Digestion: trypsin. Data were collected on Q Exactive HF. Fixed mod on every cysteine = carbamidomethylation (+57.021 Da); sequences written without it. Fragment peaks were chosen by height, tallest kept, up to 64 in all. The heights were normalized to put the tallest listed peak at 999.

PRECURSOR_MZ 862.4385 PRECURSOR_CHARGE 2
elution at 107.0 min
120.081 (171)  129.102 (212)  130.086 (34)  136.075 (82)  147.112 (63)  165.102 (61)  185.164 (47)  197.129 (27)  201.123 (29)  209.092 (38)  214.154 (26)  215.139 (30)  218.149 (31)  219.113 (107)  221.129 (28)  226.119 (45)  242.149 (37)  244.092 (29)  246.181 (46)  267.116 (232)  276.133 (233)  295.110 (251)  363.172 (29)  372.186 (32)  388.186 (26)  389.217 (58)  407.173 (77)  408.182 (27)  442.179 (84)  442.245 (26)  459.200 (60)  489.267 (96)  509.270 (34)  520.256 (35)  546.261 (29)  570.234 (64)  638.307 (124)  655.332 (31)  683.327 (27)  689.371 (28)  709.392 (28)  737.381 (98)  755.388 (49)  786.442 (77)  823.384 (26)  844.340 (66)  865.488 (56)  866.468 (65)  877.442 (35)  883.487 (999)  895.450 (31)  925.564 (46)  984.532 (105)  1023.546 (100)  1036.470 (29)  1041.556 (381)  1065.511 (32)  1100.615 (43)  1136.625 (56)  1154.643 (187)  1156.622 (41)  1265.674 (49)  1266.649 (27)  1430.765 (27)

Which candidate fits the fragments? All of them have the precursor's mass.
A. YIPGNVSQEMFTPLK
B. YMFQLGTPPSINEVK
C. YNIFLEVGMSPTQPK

Chosen: B (YMFQLGTPPSINEVK).

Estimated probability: 0.99
Identified fragments: 120.081 immonium F; 129.102 y1-H2O; 130.086 y1-NH3; 136.075 immonium Y; 147.112 y1; 201.123 internal SI; 214.154 internal QL-CO; 242.149 internal QL; 244.092 internal NE; 246.181 y2; 267.116 a2; 276.133 internal FQ; 295.110 b2; 389.217 internal FQL; 407.173 internal MFQ; 442.179 b3; 442.245 y8²⁺; 489.267 y4; 509.270 internal PPSIN; 520.256 internal MFQL; 570.234 b4; 683.327 b5; 689.371 y6; 786.442 y7; 823.384 b7-H2O; 865.488 y8-H2O; 866.468 y8-NH3; 883.487 y8; 984.532 y9; 1023.546 y10-H2O; 1041.556 y10; 1136.625 y11-H2O; 1154.643 y11; 1265.674 y12-NH3